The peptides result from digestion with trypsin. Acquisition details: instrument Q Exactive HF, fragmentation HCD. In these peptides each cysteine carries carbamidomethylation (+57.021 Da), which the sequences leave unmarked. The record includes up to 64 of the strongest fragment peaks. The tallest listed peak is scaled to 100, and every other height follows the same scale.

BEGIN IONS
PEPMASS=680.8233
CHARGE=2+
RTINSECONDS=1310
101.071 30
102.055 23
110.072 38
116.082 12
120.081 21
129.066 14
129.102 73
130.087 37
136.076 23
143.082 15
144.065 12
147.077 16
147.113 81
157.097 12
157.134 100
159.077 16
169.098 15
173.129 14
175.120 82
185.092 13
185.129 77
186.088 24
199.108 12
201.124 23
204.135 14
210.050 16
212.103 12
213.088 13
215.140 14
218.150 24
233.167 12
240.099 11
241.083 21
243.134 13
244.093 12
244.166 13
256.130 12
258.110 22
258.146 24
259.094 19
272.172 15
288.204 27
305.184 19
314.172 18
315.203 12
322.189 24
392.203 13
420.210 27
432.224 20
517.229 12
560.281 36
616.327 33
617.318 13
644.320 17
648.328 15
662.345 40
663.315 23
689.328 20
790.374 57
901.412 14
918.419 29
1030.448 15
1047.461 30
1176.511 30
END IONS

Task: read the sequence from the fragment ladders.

The precursor's neutral mass is 1359.632 Da, given m/z 680.8233 and charge 2+.

Start at 19.018 (water plus a proton) and follow the y series from the C-terminus:
y1 147.077: +128.059 = Q
y3 432.224: +285.147 = possibly E + R, or V + W (order not shown)
y4 560.281: +128.057 = Q
y5 689.328: +129.047 = E
y6 790.374: +101.046 = T
y7 918.419: +128.045 = Q
y8 1047.461: +129.042 = E
y9 1176.511: +129.050 = E
Beyond the last y ion, up to the whole peptide (MH+): 184.13 = possibly A + L/I (order not shown)

From the N-terminus, the b series, with one proton (1.007) as its origin:
b2 185.129: +184.122 = possibly A + L/I (order not shown)
b3 314.172: +129.043 = E

These steps get as far as <184.122>EEQTEQ<285.147>Q, leaving the gaps open.

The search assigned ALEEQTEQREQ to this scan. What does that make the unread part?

184.122: AL, 184.121 by calculation
285.147: RE, 285.144 by calculation
The peptide's calculated mass is 1359.627 Da.

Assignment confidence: secure, 99%
What each peak is: 147.077 y1, 432.224 y3, 560.281 y4, 689.328 y5, 790.374 y6, 918.419 y7, 1047.461 y8, 1176.511 y9, 185.129 b2, 314.172 b3, 129.066 y1-H2O, 258.110 y2-H2O, 259.094 y2-NH3, 901.412 y7-NH3, 1030.448 y8-NH3, 157.134 a2, 101.071 immonium Q, 102.055 immonium E